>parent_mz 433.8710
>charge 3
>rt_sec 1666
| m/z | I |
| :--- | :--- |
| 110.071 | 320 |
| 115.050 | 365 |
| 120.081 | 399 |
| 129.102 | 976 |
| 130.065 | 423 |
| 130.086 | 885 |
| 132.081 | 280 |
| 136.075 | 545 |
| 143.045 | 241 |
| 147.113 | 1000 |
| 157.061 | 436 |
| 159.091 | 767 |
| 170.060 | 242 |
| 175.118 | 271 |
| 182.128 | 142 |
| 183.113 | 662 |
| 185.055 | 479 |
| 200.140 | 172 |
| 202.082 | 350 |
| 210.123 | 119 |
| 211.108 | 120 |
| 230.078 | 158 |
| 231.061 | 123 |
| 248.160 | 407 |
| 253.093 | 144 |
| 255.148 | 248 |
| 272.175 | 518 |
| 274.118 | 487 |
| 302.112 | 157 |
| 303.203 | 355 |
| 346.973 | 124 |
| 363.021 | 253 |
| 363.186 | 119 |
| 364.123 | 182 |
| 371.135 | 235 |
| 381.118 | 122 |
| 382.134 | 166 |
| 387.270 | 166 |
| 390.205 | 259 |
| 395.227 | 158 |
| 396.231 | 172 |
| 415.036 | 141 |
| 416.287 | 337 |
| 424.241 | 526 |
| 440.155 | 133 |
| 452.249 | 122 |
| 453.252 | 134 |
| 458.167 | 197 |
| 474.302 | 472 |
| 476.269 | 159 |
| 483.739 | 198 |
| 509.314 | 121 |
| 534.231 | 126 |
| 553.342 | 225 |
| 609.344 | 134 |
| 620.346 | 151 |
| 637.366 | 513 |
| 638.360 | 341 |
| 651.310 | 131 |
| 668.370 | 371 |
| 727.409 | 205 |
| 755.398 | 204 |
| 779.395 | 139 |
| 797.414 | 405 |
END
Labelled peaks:
  147.11 y1
  129.10 y1-H2O
  130.09 y1-NH3
  159.09 imm. W
  185.06 b2-NH3
  797.41 y7
  668.37 y6
  303.20 y3
  202.08 b2
  416.29 y4
  110.07 imm. H
  390.21 y7-H2O 2+
  553.34 y5
  483.74 y8-NH3 2+
  364.12 int. EDH-H2O
  382.13 int. EDH
  779.40 y7-H2O
Best hit: SNDWEDHLGVK [secure]
Modified residues: none
Chemical formula: C56H82N16O20
Monoisotopic mass: 1298.5891 Da
Bond coverage: 7 of 10
Neutral mass: 1298.591 Da
Termini: one end was not made by the enzyme

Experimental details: The sample was digested using trypsin. Recorded with HCD fragmentation (instrument: Q Exactive).